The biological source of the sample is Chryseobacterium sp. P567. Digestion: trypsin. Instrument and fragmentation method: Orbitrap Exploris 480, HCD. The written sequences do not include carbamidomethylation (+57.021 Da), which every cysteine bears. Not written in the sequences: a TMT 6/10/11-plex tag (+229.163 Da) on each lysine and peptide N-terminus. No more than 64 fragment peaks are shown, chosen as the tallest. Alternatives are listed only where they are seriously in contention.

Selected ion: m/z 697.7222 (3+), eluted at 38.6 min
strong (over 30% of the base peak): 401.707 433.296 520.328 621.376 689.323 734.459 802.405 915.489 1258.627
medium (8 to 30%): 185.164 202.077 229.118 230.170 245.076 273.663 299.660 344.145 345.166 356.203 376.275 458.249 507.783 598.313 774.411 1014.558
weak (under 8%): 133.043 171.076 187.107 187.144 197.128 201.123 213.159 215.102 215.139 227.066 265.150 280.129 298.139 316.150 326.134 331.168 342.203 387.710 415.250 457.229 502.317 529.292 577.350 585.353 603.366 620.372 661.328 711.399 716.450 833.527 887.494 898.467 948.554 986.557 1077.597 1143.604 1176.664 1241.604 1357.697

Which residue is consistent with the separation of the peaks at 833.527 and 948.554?
Delta = 115.027; match: aspartate (D) (residue mass 115.027).

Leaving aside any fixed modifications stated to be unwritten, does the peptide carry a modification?
No reportable modification.

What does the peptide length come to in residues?
It has 15 residues.

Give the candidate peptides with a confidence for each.
GQNCLLVEDVITSGK
Reliability: 0.99

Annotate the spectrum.
376.275 = y1, 433.296 = y2, 520.328 = y3, 621.376 = y4, 734.459 = y5, 833.527 = y6, 948.554 = y7, 1077.597 = y8, 1176.664 = y9, 415.250 = b2, 529.292 = b3, 689.323 = b4, 802.405 = b5, 915.489 = b6, 1014.558 = b7, 1143.604 = b8, 1258.627 = b9, 1357.697 = b10, 502.317 = y3-18, 603.366 = y4-18, 716.450 = y5-18, 898.467 = b6-17, 1241.604 = b9-17, 661.328 = a4, 774.411 = a5, 887.494 = a6, 986.557 = a7, 185.164 = internal LV-28, 187.107 = internal DV-28, 187.144 = internal IT-28, 197.128 = internal IT-18, 201.123 = internal VE-28, 213.159 = internal LV, 215.102 = internal DV, 215.139 = internal IT, 227.066 = internal ED-18, 229.118 = internal VE, 245.076 = internal ED, 326.134 = internal VED-18, 342.203 = internal LVE, 344.145 = internal VED, 457.229 = internal LVED, 133.043 = imm(C(cam)), 230.170 = intact tag

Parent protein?
Orotate phosphoribosyltransferase (pyrE, A0A1Z3W4F0, Chryseobacterium indologenes), residues 110 to 124; number of other genes with the same peptide: 2.

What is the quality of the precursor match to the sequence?
Calculated m/z: 697.7222; error: 0.0 ppm.